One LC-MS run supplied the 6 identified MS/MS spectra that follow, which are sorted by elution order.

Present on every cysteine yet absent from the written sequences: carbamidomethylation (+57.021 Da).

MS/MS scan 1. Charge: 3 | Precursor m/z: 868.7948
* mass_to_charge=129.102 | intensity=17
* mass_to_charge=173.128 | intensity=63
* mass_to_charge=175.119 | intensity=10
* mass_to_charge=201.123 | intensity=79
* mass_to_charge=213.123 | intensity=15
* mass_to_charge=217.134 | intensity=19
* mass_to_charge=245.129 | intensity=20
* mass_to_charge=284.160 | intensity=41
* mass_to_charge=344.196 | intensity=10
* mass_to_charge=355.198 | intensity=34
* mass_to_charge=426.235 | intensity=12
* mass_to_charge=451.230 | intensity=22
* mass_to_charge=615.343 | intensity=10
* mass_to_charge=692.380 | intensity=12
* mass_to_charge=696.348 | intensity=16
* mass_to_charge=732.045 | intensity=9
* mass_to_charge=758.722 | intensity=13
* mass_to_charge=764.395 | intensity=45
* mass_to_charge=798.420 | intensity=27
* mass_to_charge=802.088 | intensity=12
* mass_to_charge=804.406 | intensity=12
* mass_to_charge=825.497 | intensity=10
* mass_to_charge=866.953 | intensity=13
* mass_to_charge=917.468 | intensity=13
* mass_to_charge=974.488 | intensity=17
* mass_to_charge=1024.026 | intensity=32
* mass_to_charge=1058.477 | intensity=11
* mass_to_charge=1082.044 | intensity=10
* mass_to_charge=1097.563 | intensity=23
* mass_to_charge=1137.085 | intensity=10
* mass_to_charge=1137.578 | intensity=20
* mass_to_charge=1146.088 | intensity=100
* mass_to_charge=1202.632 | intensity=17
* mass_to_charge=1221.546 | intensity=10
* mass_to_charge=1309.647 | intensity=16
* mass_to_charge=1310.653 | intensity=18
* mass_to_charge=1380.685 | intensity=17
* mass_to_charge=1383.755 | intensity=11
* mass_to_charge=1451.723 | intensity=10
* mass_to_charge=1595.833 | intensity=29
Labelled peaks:
mz,ion
615.343,y5
1383.755,y11
692.380,y11++
1595.833,y13
798.420,y13++
866.953,y14++
917.468,y15++
974.488,y16++
1024.026,y17++
1097.563,y18++
1146.088,y19++
764.395,y19+++
1202.632,y20++
802.088,y20+++
201.123,b2
129.102,y1-H2O
1137.085,y19-H2O++
1137.578,y19-NH3++
173.128,a2
217.134,internal PF-CO
245.129,internal PF
344.196,internal PFV
696.348,internal PFVNTH
Candidate: TVLPFVNTHPDKLRNPCPNKEK 0.90
Monoisotopic mass: 2603.3642 Da | Precursor error: -0.6 ppm | Bond coverage: 10 of 21 | Measured neutral mass: 2603.363 Da

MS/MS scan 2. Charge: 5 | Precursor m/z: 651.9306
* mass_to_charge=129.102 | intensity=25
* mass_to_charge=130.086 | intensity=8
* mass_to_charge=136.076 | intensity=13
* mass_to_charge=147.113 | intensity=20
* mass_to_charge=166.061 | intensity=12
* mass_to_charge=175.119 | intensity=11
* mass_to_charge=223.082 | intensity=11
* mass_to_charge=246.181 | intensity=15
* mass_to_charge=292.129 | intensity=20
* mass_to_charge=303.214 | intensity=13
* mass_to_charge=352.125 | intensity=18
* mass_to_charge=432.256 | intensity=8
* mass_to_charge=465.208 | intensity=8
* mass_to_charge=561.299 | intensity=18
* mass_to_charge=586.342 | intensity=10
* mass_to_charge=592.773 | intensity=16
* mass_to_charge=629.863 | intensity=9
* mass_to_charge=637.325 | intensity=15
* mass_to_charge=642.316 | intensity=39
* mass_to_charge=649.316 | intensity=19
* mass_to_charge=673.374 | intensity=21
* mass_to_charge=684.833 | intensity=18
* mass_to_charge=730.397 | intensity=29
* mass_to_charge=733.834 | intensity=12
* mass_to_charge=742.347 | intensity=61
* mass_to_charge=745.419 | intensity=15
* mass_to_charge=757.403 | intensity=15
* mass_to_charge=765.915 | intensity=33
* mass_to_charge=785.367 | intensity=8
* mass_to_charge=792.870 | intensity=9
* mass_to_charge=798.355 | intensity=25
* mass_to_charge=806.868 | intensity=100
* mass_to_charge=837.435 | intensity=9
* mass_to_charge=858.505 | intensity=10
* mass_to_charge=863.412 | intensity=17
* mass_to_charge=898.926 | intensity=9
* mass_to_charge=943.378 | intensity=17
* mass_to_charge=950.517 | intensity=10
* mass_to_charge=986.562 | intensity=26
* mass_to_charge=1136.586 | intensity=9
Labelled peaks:
mz,ion
175.119,y1
303.214,y2
432.256,y3
561.299,y4
745.419,y6
858.505,y7
986.562,y9
586.342,y11++
629.863,y12++
673.374,y13++
730.397,y14++
765.915,y15++
592.773,b9++
649.316,b10++
684.833,b11++
742.347,b12++
806.868,b13++
863.412,b14++
898.926,b15++
757.403,y15-NH3++
733.834,b12-NH3++
798.355,b13-NH3++
Candidate: (carb)-RQAQQERDELADEIANSSGKGALALEEKR 0.99
Monoisotopic mass: 3254.6240 Da | Precursor error: -2.3 ppm | Bond coverage: 17 of 28 | Measured neutral mass: 3254.617 Da

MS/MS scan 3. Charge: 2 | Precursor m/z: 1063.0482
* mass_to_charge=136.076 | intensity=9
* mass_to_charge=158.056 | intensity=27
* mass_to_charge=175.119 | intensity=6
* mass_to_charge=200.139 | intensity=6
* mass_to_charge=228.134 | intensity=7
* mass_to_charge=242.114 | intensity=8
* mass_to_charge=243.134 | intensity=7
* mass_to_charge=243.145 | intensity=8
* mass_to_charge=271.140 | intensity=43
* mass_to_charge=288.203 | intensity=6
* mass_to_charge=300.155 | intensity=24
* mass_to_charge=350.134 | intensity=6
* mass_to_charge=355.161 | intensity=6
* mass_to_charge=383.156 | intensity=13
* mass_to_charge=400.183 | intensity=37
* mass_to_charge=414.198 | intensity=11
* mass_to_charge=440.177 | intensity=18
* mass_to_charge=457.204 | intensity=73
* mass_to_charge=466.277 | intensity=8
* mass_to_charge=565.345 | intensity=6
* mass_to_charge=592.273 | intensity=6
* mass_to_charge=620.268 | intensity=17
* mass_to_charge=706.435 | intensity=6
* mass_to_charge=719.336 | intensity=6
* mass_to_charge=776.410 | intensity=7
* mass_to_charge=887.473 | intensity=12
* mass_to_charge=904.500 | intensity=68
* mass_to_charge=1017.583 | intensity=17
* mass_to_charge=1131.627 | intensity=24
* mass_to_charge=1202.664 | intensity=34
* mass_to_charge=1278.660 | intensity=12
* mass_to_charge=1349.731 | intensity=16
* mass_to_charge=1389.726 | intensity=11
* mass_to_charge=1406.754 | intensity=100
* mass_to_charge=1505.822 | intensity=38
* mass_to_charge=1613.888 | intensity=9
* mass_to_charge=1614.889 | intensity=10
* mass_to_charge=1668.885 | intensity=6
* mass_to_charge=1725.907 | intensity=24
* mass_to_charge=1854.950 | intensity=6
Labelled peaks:
mz,ion
466.277,y3
565.345,y4
904.500,y7
1017.583,y8
1131.627,y9
1202.664,y10
1349.731,y11
1406.754,y12
1505.822,y13
1668.885,y14
1725.907,y15
1854.950,y16
158.056,b1
271.140,b2
400.183,b3
457.204,b4
620.268,b5
719.336,b6
887.473,y7-NH3
1389.726,y12-NH3
383.156,b3-NH3
440.177,b4-NH3
243.145,a2
592.273,a5
200.139,internal NL-CO
228.134,internal NL
243.134,internal LE
300.155,internal LEG
350.134,internal EGY
136.076,Y immonium
Candidate: (carb)-NLEGYVGFANLPNQVYRK 0.99
Monoisotopic mass: 2124.0752 Da | Precursor error: +3.1 ppm | Bond coverage: 13 of 17 | Measured neutral mass: 2124.082 Da

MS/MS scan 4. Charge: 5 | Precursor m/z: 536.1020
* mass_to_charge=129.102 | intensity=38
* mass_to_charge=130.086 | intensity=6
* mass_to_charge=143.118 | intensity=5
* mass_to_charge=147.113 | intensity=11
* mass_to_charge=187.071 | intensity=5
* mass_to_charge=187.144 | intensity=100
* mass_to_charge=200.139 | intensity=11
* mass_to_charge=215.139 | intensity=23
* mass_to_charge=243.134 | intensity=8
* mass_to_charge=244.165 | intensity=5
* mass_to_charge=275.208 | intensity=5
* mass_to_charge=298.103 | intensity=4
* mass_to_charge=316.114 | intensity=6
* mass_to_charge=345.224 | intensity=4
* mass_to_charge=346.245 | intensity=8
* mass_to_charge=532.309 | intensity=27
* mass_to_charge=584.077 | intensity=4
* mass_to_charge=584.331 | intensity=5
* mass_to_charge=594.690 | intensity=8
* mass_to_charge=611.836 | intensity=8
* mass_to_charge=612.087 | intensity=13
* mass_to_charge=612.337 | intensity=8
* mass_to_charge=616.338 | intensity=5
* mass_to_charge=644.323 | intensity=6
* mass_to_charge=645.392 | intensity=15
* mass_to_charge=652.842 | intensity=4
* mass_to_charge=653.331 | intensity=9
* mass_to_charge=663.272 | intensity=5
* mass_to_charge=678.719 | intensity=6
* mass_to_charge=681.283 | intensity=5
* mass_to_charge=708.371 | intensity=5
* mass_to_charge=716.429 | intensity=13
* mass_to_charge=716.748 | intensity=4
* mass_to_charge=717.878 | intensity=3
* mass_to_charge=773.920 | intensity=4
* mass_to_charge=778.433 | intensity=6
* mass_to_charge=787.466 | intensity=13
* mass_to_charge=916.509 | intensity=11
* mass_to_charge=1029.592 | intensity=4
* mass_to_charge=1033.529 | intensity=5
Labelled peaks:
mz,ion
147.113,y1
275.208,y2
346.245,y3
532.309,y5
645.392,y6
716.429,y7
787.466,y8
916.509,y9
1029.592,y10
594.690,y17+++
678.719,y19+++
778.433,y22+++
215.139,b2
129.102,y1-H2O
130.086,y1-NH3
187.144,a2
187.071,internal EG
200.139,internal AK
243.134,internal LE
298.103,internal EGE-H2O
316.114,internal EGE
Candidate: TLEGELHDLRGQVAKLEAALGEAKK 0.99
Monoisotopic mass: 2675.4606 Da | Precursor error: +4.8 ppm | Bond coverage: 13 of 24 | Measured neutral mass: 2675.474 Da

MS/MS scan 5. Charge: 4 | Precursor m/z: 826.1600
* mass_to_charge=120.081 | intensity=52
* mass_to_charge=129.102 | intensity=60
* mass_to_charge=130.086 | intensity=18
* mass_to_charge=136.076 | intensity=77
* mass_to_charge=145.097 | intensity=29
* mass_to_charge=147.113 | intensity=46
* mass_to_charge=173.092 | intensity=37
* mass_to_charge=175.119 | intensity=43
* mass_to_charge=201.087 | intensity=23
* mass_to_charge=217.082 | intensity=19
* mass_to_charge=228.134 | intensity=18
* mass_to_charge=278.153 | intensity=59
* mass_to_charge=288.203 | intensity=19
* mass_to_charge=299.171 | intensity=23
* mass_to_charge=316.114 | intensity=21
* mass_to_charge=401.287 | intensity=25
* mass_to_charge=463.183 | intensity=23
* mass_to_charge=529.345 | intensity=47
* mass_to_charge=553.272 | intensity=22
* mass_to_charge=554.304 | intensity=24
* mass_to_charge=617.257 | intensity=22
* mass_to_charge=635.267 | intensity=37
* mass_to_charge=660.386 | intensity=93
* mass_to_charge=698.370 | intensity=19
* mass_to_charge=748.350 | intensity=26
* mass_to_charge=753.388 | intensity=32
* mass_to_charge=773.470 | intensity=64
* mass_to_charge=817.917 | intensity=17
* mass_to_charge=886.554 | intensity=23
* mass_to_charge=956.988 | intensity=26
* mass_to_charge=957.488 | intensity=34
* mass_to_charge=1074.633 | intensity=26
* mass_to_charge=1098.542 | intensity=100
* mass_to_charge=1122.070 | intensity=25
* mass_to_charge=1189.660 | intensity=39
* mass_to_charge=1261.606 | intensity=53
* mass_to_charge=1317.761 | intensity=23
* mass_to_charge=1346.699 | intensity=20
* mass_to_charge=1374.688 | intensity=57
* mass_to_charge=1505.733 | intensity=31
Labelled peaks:
mz,ion
175.119,y1
288.203,y2
401.287,y3
529.345,y4
660.386,y5
773.470,y6
886.554,y7
1074.633,y9
1189.660,y10
1317.761,y11
173.092,b2
145.097,a2
201.087,internal AE
217.082,internal DT
228.134,internal LN
120.081,F immonium
136.076,Y immonium
Candidate: TAFDDAIAELDTLNEDSYKDSTLIMQLLR 0.85 / (carb)-AAFDDAIAELDTLSEESYKDSTLIMQLLR 0.05
Another sequence also explains some of the peaks.
Monoisotopic mass: 3300.6072 Da | Precursor error: +1.1 ppm | Bond coverage: 11 of 28 | Measured neutral mass: 3300.611 Da

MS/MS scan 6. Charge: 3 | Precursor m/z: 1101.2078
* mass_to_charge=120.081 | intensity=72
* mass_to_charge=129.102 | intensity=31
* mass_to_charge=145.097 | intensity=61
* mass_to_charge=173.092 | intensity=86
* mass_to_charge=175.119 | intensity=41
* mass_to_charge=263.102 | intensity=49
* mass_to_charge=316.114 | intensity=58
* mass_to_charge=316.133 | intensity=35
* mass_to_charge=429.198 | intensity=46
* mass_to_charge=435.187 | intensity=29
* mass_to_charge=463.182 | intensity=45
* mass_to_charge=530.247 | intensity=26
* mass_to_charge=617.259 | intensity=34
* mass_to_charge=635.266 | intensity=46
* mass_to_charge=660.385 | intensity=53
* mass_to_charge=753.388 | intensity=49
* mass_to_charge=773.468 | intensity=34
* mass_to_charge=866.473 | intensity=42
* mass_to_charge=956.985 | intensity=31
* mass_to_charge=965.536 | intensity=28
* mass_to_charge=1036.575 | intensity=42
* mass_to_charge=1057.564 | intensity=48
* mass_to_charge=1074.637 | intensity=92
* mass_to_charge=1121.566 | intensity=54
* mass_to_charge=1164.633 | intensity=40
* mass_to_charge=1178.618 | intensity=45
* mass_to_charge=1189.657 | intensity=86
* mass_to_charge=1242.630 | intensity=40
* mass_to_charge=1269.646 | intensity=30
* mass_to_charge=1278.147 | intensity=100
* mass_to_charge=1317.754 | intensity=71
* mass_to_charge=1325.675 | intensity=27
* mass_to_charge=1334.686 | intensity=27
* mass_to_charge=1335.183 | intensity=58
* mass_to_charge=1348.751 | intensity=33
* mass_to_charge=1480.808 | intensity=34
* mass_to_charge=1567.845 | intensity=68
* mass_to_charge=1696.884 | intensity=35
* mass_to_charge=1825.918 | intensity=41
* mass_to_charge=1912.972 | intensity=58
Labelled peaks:
mz,ion
175.119,y1
660.385,y5
773.468,y6
1074.637,y9
1189.657,y10
1317.754,y11
1480.808,y12
1567.845,y13
1696.884,y14
1825.918,y15
1912.972,y16
956.985,y16++
1121.566,y19++
1242.630,y21++
1278.147,y22++
1334.686,y23++
1325.675,y23-H2O++
263.102,internal FD
429.198,internal AELD
120.081,F immonium
1335.183,y23++ isotope
Candidate: (carb)-AAFDDAIAELDTLSEESYKDSTLIMQLLR 0.99
Monoisotopic mass: 3300.6072 Da | Precursor error: -1.7 ppm | Bond coverage: 15 of 28 | Measured neutral mass: 3300.602 Da

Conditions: This one is from Homo sapiens. Conditions of this sample: clinical group: histologically normal; time: adult; material: natural killer cells; extract: basic reversed-phase peptide fractionation; method: basic reversed-phase fractionation, LTQ Orbitrap Elite; fraction: 22. Digestion: trypsin. Peptide fragmentation: HCD.